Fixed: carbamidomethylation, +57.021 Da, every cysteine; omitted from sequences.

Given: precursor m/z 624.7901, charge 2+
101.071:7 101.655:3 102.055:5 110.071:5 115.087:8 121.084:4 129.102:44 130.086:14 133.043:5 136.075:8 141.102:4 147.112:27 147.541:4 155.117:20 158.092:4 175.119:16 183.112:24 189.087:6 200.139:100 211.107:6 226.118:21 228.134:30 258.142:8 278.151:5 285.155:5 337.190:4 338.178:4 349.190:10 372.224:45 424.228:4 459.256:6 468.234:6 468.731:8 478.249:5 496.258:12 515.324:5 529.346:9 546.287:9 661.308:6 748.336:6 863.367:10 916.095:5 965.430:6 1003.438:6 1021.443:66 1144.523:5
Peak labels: immonium Q (101.071) | y1-H2O (129.102) | y1-NH3 (130.086) | y1 (147.112) | a2 (200.139) | b2-NH3 (211.107) | int. PQ (226.118) | b2 (228.134) | y2-NH3 (258.142) | b3 (285.155) | y3 (372.224) | y4 (459.256) | y5 (546.287) | y6 (661.308) | y8 (863.367) | y10-H2O (1003.438) | y10 (1021.443)
First choice: NLGTDSDSSPQK
How sure: 99%
PTMs: none | Error: +2.1 ppm | Bond coverage: 8 of 11 | Taxon: Homo sapiens | Neutral mass: 1247.566 Da

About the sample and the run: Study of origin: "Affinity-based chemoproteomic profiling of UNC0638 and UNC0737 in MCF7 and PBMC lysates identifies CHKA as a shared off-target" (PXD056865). Taxon: Homo sapiens. The protease used was trypsin. The experiment used Q Exactive as its mass spectrometer. Processing: isotope clusters collapsed and converted to charge 1; other peaks left as measured.